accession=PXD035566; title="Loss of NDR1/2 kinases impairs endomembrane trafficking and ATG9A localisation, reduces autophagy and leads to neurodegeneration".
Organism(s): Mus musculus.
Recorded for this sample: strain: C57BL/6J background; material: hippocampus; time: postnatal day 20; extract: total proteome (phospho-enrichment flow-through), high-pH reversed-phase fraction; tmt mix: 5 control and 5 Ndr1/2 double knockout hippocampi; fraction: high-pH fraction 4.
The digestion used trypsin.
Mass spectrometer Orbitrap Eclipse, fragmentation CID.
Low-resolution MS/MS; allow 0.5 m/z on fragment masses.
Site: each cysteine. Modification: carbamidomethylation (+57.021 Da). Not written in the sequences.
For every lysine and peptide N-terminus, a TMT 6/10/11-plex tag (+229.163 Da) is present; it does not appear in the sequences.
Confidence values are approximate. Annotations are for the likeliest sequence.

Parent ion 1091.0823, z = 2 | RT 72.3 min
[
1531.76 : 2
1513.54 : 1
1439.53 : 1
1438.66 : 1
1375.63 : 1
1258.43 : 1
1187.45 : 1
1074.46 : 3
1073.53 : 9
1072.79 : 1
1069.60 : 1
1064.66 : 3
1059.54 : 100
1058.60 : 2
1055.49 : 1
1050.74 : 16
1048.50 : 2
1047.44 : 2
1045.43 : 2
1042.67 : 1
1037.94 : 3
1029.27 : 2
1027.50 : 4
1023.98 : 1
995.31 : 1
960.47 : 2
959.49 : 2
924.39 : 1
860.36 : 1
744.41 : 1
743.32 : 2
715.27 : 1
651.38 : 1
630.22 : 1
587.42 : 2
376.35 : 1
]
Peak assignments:
- 959.49: b7
Peptide: TNQGISELNASSVGM(ox)AK (confidence 0.90)
Backbone bonds with an ion: 1 of 16 | Species: Mus musculus | Neutral mass: 2180.150 Da | Order taken from the database: T1-E7, L8-K17